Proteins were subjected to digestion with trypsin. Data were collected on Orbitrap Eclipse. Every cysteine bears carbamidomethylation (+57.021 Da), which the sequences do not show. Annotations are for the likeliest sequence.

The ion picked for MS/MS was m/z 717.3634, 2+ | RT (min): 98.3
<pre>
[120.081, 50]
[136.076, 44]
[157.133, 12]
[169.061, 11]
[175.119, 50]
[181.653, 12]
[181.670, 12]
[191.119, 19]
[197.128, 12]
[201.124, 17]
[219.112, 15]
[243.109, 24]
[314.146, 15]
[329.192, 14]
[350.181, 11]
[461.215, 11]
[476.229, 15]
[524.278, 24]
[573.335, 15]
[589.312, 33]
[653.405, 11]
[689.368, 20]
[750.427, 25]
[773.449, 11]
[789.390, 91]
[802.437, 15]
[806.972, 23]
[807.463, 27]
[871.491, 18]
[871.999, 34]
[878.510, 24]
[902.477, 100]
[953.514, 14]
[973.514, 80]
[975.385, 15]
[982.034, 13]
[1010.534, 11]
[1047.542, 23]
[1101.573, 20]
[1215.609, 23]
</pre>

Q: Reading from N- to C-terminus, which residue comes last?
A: Arginine (R)

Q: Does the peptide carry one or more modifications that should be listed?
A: Modifications to report: none.

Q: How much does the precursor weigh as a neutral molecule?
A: The neutral mass is 1432.712 Da, from (m/z − 1.00728) × 2.

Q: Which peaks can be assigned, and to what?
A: 120.08 -> imm(F) | 175.12 -> y1 | 191.12 -> a2 | 219.11 -> b2 | 243.11 -> int NQ | 314.15 -> int ANQ | 461.22 -> b4 | 476.23 -> y3 | 589.31 -> y4 | 789.39 -> y6 | 902.48 -> y7 | 973.51 -> y8 | 1101.57 -> y9 | 1215.61 -> y10

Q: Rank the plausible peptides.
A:
1. FANQALAELWDR 99%